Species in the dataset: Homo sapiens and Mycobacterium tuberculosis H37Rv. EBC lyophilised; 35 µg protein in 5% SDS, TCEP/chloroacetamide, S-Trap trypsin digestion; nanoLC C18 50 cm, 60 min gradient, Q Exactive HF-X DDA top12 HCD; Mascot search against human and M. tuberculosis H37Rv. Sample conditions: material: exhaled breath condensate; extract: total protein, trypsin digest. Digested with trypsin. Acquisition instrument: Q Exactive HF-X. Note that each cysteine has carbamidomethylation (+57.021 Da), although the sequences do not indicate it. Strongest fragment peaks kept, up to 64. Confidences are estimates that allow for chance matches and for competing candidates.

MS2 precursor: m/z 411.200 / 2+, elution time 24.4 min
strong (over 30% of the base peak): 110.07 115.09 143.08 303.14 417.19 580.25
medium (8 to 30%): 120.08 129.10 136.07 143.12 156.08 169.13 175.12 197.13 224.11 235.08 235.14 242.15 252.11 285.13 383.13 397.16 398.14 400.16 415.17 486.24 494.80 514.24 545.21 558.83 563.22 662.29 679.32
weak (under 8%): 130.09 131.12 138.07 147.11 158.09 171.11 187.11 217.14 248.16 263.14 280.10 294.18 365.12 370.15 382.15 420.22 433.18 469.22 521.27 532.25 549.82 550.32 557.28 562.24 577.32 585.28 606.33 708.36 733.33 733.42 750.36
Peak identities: y2 +HF (303.14) | y3 +N (417.19) | y4 +Y (580.25) | y5 +V (679.32) | y6 +A (750.36) | b2 +AA (143.08) | b3 +V (242.15) | y2-H2O (285.13) | y3-NH3 (400.16) | y4-H2O (562.24) | y4-NH3 (563.22) | y5-NH3 (662.29) | y6-NH3 (733.33) | a2 (115.09) | int(AV-CO) (143.12) | int(AV) (171.11) | int(NH-CO) (224.11) | int(VY-CO) (235.14) | int(NH) (252.11) | int(VY) (263.14) | int(YNH) (415.17) | int(VYNH) (514.24) | imm. H (110.07) | imm. F (120.08) | imm. Y (136.07)
Likeliest peptide: AAVYNHF
ID confidence: secure
Mods: none
Elemental formula: C39H52N10O10
Intensity explained: 70%
Bonds covered: 5 of 6
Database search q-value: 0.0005
Protein's organism: Bos taurus